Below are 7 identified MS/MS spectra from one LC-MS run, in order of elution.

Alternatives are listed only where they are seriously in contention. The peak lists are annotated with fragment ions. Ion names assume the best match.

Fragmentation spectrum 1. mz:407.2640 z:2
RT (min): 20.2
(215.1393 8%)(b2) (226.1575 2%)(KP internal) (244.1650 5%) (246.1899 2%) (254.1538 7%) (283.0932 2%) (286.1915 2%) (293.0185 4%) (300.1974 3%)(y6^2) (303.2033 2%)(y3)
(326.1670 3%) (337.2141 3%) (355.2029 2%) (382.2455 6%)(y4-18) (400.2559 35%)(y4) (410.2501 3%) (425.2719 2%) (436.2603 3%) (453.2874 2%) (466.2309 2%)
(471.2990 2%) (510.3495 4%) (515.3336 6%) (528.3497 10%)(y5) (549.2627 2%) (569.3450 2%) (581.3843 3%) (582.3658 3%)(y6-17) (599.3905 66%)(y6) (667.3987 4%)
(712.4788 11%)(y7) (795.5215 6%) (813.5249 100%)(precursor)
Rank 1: TLAKPGVK - 99%

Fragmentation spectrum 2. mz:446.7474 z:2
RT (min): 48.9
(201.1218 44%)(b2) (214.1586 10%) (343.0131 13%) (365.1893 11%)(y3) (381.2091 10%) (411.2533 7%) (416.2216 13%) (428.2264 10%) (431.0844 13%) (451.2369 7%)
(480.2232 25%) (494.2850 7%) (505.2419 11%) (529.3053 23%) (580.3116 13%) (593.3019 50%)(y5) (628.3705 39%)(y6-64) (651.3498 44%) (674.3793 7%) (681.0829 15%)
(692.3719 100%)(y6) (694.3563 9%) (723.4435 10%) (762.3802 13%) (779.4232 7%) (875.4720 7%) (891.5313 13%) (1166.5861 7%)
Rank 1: SIVLDAM[+15.9949]K - 90%

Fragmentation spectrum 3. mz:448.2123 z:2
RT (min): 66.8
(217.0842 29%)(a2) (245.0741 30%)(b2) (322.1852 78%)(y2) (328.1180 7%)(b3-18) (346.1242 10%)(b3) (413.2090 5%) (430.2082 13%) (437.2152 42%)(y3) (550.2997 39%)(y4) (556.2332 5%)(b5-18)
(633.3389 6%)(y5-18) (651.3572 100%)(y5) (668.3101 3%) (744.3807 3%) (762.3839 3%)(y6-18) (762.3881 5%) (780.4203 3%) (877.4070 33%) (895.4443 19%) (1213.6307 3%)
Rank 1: DETIDFR - 99%

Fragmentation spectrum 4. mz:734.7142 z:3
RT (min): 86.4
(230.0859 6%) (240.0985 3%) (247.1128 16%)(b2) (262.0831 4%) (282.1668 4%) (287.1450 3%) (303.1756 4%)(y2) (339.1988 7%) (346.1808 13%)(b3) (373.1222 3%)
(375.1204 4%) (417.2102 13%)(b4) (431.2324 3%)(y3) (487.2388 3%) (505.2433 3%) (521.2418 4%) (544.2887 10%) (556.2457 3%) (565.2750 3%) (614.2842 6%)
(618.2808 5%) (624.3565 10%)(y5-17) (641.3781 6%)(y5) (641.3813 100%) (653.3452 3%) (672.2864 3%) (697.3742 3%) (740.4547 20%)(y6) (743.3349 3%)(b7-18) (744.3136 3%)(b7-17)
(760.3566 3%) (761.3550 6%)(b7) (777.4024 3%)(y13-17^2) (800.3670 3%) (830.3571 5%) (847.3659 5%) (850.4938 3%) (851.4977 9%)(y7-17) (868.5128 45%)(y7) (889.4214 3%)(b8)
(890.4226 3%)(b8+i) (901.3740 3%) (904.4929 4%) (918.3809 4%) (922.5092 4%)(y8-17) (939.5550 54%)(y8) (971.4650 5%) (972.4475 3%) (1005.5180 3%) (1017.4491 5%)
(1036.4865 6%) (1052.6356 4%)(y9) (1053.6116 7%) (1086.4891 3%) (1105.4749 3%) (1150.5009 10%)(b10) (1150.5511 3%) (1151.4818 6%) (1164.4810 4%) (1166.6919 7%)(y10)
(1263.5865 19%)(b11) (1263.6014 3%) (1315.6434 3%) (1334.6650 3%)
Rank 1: VM[+15.9949]VASQEQM[+15.9949]NLAQVPLQQR - 99%

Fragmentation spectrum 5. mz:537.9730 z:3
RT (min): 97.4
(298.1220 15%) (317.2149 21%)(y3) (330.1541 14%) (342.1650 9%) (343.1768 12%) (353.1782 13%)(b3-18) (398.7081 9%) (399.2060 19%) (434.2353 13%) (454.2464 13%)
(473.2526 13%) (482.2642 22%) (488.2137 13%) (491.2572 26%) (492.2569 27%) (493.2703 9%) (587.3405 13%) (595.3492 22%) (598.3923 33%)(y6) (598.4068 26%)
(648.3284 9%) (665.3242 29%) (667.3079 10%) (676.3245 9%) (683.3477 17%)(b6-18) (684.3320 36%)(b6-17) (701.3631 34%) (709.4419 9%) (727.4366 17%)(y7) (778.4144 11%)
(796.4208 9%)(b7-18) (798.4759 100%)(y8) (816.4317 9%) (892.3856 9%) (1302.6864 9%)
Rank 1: QIETQTLAEPAIIGK - 90%

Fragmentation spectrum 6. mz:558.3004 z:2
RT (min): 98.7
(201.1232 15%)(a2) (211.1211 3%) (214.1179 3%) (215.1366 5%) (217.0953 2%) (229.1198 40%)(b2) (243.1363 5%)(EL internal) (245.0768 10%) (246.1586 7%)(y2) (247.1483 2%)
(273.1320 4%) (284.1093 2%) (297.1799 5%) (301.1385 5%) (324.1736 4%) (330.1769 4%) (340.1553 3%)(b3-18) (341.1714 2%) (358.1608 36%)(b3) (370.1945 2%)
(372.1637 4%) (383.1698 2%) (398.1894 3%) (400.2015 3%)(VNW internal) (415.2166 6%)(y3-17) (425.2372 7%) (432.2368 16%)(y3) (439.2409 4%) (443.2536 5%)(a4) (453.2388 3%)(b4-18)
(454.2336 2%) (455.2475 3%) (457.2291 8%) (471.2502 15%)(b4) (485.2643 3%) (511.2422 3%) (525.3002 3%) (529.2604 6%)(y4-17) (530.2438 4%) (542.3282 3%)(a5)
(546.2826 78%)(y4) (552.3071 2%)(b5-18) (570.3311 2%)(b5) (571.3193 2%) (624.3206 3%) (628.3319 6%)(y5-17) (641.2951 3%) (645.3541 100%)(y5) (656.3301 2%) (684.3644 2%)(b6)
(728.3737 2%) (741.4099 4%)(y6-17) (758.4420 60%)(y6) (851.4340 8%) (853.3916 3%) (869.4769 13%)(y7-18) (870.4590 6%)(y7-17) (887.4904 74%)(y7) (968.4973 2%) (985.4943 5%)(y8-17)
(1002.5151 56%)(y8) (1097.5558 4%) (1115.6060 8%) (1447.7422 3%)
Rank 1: LDELVNWAR - 99%

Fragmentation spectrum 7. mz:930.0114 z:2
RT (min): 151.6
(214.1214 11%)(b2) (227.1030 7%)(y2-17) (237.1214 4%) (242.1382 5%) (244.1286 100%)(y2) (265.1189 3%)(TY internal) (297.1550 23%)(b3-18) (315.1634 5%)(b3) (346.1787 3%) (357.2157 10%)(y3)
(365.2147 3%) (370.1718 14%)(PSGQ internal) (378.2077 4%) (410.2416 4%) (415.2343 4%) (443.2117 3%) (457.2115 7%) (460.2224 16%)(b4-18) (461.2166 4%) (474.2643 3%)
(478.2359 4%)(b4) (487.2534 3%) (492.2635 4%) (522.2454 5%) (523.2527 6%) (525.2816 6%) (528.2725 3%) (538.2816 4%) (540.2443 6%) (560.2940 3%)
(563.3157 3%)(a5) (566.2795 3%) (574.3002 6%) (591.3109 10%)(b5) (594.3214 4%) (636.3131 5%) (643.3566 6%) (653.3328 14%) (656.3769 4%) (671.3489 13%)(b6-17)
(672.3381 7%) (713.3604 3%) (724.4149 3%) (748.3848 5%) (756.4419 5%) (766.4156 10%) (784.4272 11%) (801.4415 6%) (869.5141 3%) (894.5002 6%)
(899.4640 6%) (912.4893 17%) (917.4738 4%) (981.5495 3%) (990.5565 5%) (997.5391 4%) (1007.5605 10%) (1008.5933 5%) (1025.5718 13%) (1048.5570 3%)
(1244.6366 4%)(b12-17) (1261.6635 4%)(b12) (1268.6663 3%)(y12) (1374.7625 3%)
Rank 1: NVTYLPSGQSTLLQLPQ - 90%

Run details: The sample under study is from Xenopus laevis. Formaldehyde cross-linked nuclei, sonication, immunoprecipitation with anti-Plk1 or pre-immune serum on protein A Sepharose, short SDS-PAGE, in-gel trypsin digestion; nanoRSLC C18 75 cm, 180 min gradient, TripleTOF 4600, DDA top 20 CID. The sample: material: chromatin immunoprecipitate from sperm nuclei replicated in egg extract; extract: formaldehyde cross-linked chromatin immunoprecipitation, in-gel tryptic digest. Digestion enzyme: trypsin. Which instrument? TripleTOF 4600.